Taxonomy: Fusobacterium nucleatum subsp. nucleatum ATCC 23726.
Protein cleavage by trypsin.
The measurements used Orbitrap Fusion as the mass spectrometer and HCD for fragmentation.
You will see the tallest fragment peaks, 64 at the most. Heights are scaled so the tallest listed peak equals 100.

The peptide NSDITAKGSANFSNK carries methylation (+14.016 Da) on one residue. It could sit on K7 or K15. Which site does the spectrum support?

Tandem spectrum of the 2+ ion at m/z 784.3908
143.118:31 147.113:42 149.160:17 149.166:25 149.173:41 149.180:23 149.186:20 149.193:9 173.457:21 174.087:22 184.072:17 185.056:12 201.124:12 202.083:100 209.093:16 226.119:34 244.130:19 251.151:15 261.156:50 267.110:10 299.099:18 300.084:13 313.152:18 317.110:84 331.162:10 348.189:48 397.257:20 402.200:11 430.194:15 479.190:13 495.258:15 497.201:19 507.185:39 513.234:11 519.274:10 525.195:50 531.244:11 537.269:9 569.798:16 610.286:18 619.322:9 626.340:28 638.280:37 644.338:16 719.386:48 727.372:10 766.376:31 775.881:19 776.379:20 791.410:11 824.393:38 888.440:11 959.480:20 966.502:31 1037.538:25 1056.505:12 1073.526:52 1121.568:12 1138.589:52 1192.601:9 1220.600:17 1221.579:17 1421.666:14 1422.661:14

Supporting ion data: y2 at 261.156, y3 at 348.189 and b11 at 1073.526. Fit: K7, not K15. The position is K7, as in NSDITAK(+14.02)GSANFSNK.

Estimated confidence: probable, 90%
Peak assignments:
ion	m/z
b2	202.083
b3	317.110
y11	1138.589
b11	1073.526
y2	261.156
y3	348.189
y1	147.113
y8	824.393
y9	966.502
y12 2+	626.340
y10	1037.538
a2	174.087
b10	959.480
p-NH3 2+ iso1	776.379
y2-NH3	244.130
p-NH3 2+	775.881
b3-H2O	299.099
b12	1220.600
b2-H2O	184.072
y11 2+	569.798
b4	430.194
y4	495.258
b14 iso1	1422.661
b14	1421.666
b3-NH3	300.084
b2-NH3	185.056
y11-NH3	1121.568
b11-NH3	1056.505
a4	402.200
b5-H2O	513.234
b9	888.440
b5	531.244
y10 2+	519.274
y3-NH3	331.162
y14 2+	727.372
b11 2+	537.269
a12	1192.601